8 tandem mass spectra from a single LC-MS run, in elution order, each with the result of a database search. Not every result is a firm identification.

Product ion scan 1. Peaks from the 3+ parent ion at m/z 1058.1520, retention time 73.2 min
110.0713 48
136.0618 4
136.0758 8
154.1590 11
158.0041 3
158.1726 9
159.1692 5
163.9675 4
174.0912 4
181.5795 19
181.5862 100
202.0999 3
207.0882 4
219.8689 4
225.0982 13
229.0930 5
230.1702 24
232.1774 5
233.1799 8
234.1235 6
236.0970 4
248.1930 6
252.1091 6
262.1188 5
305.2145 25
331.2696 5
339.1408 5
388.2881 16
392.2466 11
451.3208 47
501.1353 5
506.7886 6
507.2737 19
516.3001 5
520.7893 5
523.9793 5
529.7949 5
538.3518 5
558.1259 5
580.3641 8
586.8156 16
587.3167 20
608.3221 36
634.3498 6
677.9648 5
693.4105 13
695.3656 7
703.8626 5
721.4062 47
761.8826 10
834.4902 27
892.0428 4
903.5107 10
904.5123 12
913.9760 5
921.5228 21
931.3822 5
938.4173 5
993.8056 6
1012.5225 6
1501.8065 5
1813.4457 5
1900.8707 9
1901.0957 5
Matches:
* [TMTpro]-SDTIISHNFSDTTENDTS[Phospho]ENEK[TMTpro] [0.55]
* [TMTpro]-SDTIISHNFSDTTENDT[Phospho]SENEK[TMTpro] [0.25]
* [TMTpro]-SDTIISHNFSDT[Phospho]TENDTSENEK[TMTpro] [0.10]
* [TMTpro]-SDTIISHNFSDTT[Phospho]ENDTSENEK[TMTpro] [0.10]
Annotated peaks for the first candidate: H immonium at 110.0713, y1 at 451.3208, b4 at 721.4062, b3 at 608.3221, b5 at 834.4902, intact tag at 305.2145, b6 at 921.5228, b8(2+)+i at 587.3167, b2 at 507.2737, b8(2+) at 586.8156, a4 at 693.4105, int(SH) at 225.0982, b1 at 392.2466, b6-H2O at 903.5107, y2 at 580.3641, int(NF-CO) at 234.1235, int(HN) at 252.1091, b7(2+) at 529.7949, int(SHN) at 339.1408, b10(2+) at 703.8626, b7-H2O(2+) at 520.7893, int(NF) at 262.1188, int(SH-H2O) at 207.0882

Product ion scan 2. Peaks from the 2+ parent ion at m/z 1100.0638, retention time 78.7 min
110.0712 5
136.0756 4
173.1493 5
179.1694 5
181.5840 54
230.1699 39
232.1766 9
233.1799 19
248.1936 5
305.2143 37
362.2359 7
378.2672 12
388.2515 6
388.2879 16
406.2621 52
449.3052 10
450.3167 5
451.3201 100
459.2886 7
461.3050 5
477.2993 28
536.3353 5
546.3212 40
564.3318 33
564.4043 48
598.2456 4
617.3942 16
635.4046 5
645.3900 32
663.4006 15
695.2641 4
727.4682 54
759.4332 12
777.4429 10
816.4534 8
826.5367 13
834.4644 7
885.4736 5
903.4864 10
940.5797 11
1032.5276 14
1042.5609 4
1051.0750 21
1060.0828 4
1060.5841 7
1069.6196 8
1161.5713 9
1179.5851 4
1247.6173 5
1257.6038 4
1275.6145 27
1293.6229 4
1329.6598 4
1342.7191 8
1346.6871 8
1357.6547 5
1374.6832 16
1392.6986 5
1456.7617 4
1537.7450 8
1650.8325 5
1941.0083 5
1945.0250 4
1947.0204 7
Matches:
* [TMTpro]-TASVNGS[Phospho]EENVYLK[TMTpro] [0.95]
Annotated peaks: y1 at 451.3201, y3 at 727.4682, b1 at 406.2621, y2 at 564.4043, b3-H2O at 546.3212, intact tag at 305.2143, b3 at 564.3318, b4-H2O at 645.3900, b2 at 477.2993, b10-H3PO4 at 1275.6145, parent-H3PO4(2+) at 1051.0750, b11-H3PO4 at 1374.6832, b4 at 663.4006, b8-H3PO4 at 1032.5276, y4 at 826.5367, b5-H2O at 759.4332, a1 at 378.2672, y5 at 940.5797, b7-H3PO4 at 903.4864, b5 at 777.4429, a2 at 449.3052, b9-H3PO4 at 1161.5713, b6-H2O at 816.4534, b12-H3PO4 at 1537.7450, y6 at 1069.6196, b6 at 834.4644, b2-H2O at 459.2886, a3 at 536.3353, b13-H3PO4 at 1650.8325, a4 at 635.4046, Y immonium at 136.0756

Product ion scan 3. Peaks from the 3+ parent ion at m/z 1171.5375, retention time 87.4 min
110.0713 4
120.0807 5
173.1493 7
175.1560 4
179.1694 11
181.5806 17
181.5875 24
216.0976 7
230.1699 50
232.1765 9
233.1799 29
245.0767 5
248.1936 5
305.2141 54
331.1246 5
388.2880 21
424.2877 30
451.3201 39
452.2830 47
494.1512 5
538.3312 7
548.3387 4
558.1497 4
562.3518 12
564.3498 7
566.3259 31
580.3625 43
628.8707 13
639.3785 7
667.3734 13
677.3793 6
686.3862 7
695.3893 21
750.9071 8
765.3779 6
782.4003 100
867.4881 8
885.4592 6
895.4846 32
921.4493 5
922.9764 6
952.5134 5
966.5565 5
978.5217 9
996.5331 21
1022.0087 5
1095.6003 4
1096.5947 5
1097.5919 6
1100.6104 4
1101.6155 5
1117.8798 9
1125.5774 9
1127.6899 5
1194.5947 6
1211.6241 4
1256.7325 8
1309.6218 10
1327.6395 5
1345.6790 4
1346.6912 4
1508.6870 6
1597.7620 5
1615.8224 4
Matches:
* [TMTpro]-FNTDLTES[Phospho]DM[Oxidation]DEVDEDEK[TMTpro]DEK[TMTpro] [0.99]
Annotated peaks: b4 at 782.4003, intact tag at 305.2141, b1 at 452.2830, y2 at 580.3625, y1 at 451.3201, b5 at 895.4846, b2 at 566.3259, a1 at 424.2877, b6 at 996.5331, y3 at 695.3893, b3 at 667.3734, y5(2+) at 628.8707, y2-H2O at 562.3518, b9-H3PO4 at 1309.6218, b7 at 1125.5774, b6-H2O at 978.5217, a5 at 867.4881, y7(2+) at 750.9071, y5 at 1256.7325, int(NT) at 216.0976, a2 at 538.3312, y6(2+) at 686.3862, a3 at 639.3785, y4(2+) at 564.3498, y3-H2O at 677.3793, b4-NH3 at 765.3779, b8-H3PO4 at 1194.5947, int(DE) at 245.0767, int(NTD) at 331.1246, F immonium at 120.0807, y4 at 1127.6899, y8 at 1615.8224, int(K[TMTpro]D) at 548.3387

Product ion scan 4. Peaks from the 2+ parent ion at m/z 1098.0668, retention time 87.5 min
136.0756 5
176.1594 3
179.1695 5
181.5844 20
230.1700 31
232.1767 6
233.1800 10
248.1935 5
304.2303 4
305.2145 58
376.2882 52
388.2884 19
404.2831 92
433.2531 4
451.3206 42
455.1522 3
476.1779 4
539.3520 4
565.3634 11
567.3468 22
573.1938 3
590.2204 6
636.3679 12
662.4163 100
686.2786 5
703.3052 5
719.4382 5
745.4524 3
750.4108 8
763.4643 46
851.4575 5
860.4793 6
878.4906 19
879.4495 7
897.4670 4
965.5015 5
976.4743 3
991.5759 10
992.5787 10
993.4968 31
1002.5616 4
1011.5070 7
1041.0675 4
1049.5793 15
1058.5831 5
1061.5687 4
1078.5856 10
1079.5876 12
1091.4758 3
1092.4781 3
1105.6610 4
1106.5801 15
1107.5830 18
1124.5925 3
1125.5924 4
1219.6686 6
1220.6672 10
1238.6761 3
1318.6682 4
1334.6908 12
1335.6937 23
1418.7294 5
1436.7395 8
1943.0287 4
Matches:
* [TMTpro]-VYS[Phospho]NENIIDTPNK[TMTpro] [0.99]
Annotated peaks: y3 at 662.4163, b1 at 404.2831, intact tag at 305.2145, a1 at 376.2882, y4 at 763.4643, y1 at 451.3206, b6-H3PO4 at 993.4968, b2 at 567.3468, y5 at 878.4906, b7-H3PO4+i at 1107.5830, b7-H3PO4 at 1106.5801, b9-H3PO4 at 1334.6908, b3-H3PO4 at 636.3679, y2 at 565.3634, y6+i at 992.5787, y6 at 991.5759, b4-H3PO4 at 750.4108, b5-H3PO4 at 879.4495, b8-H3PO4 at 1219.6686, y5-H2O at 860.4793, Y immonium at 136.0756, a2 at 539.3520, y4-H2O at 745.4524, b6+i at 1092.4781, b6 at 1091.4758

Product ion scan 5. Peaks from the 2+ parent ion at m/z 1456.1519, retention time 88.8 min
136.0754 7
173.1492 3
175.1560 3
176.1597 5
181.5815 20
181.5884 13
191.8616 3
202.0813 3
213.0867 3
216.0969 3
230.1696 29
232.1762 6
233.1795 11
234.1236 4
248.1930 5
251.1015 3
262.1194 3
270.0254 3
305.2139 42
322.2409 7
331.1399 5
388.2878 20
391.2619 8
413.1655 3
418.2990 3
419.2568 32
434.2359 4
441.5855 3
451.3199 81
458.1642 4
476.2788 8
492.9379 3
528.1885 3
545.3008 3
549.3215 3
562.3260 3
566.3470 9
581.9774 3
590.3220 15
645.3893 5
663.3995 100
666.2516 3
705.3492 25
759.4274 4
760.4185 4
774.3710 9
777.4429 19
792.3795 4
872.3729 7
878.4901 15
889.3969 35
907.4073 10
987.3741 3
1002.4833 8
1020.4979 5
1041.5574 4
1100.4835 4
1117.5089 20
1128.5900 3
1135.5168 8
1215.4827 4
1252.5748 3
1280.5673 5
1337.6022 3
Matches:
* [TMTpro]-NGNDS[Phospho]DIDYGSNFSYTNPDK[TMTpro] [0.60]
* [TMTpro]-NGNDSDIDYGS[Phospho]NFSYTNPDK[TMTpro] [0.35]
Annotated peaks for the first candidate: y3 at 663.3995, y1 at 451.3199, intact tag at 305.2139, b6-H3PO4 at 889.3969, b1 at 419.2568, b4 at 705.3492, b8-H3PO4 at 1117.5089, y4 at 777.4429, y5 at 878.4901, b3 at 590.3220, b5-H3PO4 at 774.3710, y2 at 566.3470, a1 at 391.2619, b2 at 476.2788, b7-H3PO4 at 1002.4833, Y immonium at 136.0754, b9-H3PO4 at 1280.5673, y3-H2O at 645.3893, y6 at 1041.5574, y4-NH3 at 760.4185, int(NF-CO) at 234.1236, b8 at 1215.4827, y4-H2O at 759.4274, b10-H3PO4 at 1337.6022, a3 at 562.3260, y2-NH3 at 549.3215, int(SY) at 251.1015, b6 at 987.3741, y7 at 1128.5900, int(TN) at 216.0969, int(SN) at 202.0813, int(NF) at 262.1194, int(PD) at 213.0867

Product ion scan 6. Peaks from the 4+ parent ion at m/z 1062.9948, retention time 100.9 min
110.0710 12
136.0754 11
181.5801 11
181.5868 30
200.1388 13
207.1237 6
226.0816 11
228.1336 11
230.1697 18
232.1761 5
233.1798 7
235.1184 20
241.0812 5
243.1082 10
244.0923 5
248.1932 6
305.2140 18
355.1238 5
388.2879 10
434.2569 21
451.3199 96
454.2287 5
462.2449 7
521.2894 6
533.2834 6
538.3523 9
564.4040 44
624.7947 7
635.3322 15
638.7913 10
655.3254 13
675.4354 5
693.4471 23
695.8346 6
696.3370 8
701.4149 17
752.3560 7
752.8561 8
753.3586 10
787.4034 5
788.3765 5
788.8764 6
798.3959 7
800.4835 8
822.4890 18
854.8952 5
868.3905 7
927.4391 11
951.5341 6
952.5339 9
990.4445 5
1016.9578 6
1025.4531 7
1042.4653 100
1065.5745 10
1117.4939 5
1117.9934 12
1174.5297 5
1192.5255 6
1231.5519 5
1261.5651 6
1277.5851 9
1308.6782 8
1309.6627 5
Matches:
* [TMTpro]-ESNYEDPHLNAC[Carbamidomethyl]LSDS[Phospho]NIDGVNINQNEEELK[TMTpro] [0.55]
* [TMTpro]-ESNYEDPHLNAC[Carbamidomethyl]LS[Phospho]DSNIDGVNINQNEEELK[TMTpro] [0.40]
Annotated peaks for the first candidate: b6 at 1042.4653, y1 at 451.3199, y2 at 564.4040, y3 at 693.4471, b1 at 434.2569, int(PH) at 235.1184, y4 at 822.4890, intact tag at 305.2140, b3 at 635.3322, int(LN-CO) at 200.1388, H immonium at 110.0710, b5 at 927.4391, int(LN) at 228.1336, int(NE-H2O) at 226.0816, Y immonium at 136.0754, b8(2+) at 638.7913, b10(2+)+2i at 753.3586, y6 at 1065.5745, int(NQ) at 243.1082, b10(2+)+i at 752.8561, int(PHLN) at 462.2449, b4 at 798.3959, b10(2+) at 752.3560, b15(2+) at 1025.4531, b2 at 521.2894, int(PHLNA) at 533.2834, int(PH-CO) at 207.1237, y5 at 951.5341, y3-H2O at 675.4354, int(NE) at 244.0923

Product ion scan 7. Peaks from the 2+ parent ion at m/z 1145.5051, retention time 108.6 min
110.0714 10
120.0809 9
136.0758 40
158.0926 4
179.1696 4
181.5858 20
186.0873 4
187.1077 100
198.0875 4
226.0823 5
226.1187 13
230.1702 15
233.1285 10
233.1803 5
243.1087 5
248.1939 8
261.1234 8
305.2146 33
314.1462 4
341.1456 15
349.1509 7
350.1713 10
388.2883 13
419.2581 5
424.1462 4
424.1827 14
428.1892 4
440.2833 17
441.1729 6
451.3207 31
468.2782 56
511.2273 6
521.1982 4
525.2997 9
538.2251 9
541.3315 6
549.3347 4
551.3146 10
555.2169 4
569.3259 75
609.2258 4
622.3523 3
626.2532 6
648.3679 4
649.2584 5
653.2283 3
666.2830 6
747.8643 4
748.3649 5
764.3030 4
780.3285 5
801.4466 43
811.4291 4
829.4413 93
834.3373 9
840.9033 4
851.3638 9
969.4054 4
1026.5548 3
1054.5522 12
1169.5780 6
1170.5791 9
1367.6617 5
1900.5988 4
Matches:
* [TMTpro]-YTPYPQDT[Phospho]NQNAYYPA [0.90]
Annotated peaks: y2 at 187.1077, b4 at 829.4413, b2 at 569.3259, b1 at 468.2782, a4 at 801.4466, Y immonium at 136.0758, intact tag at 305.2146, a1 at 440.2833, int(PQD) at 341.1456, int(PQ) at 226.1187, b6 at 1054.5522, int(PY-CO) at 233.1285, b2-H2O at 551.3146, y3 at 350.1713, b7+i at 1170.5791, int(PY) at 261.1234, int(NAY) at 349.1509, b7 at 1169.5780, a2 at 541.3315, int(NQ) at 243.1087, int(NQNA) at 428.1892, b4-H2O at 811.4291, int(QNA) at 314.1462, b3-H2O at 648.3679, int(NA-CO) at 158.0926, int(NA) at 186.0873, a6 at 1026.5548

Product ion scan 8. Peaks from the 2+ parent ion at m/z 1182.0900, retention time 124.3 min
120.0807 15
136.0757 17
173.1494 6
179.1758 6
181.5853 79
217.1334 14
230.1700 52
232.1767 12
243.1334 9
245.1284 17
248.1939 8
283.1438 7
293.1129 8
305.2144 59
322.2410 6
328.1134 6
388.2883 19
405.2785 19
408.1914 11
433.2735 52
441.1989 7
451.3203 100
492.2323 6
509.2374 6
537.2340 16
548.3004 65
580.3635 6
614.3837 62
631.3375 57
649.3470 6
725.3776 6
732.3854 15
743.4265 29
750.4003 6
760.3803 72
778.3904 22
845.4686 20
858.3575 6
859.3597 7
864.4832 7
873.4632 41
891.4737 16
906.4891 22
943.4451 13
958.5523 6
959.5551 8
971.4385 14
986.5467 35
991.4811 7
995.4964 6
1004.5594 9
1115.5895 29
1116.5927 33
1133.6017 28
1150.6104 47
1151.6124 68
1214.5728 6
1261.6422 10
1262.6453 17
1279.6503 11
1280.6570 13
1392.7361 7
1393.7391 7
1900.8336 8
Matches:
* [TMTpro]-QDT[Phospho]EIIEPFYEYK[TMTpro] [0.99]
Annotated peaks: y1 at 451.3203, b4-H3PO4 at 760.3803, b2 at 548.3004, y2 at 614.3837, intact tag at 305.2144, b3-H3PO4 at 631.3375, b1 at 433.2735, y6 at 1150.6104, b5-H3PO4 at 873.4632, b6-H3PO4 at 986.5467, b7-H3PO4+i at 1116.5927, b7-H3PO4 at 1115.5895, y3 at 743.4265, y4 at 906.4891, a1 at 405.2785, int(PF) at 245.1284, Y immonium at 136.0757, int(T[Phospho]EII) at 537.2340, F immonium at 120.0807, int(PF-CO) at 217.1334, b5 at 971.4385, y7+i at 1280.6570, a5 at 943.4451, y7 at 1279.6503, int(PFY) at 408.1914, y7-H2O at 1261.6422, int(EI) at 243.1334, int(YE) at 293.1129, y8+i at 1393.7391, y8 at 1392.7361, b4 at 858.3575

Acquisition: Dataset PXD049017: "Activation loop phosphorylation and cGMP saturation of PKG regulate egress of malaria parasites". Sample species: Plasmodium falciparum 3D7. Experimental condition: strain: 3D7; material: schizonts; treatment: compound 2 for 2 h then washout for 15 min; extract: phosphopeptides (SMOAC TiO2 and Fe-NTA), high pH reversed-phase fraction; tmt mix: PKG-GFP control, pkg T695A and pkg T695E lines (rapamycin treated), 3 biological x 2 technical replicates; fraction: 4. Digestion of the proteins employed trypsin. The peptide ions were fragmented by HCD; the mass spectrometer was Orbitrap Eclipse.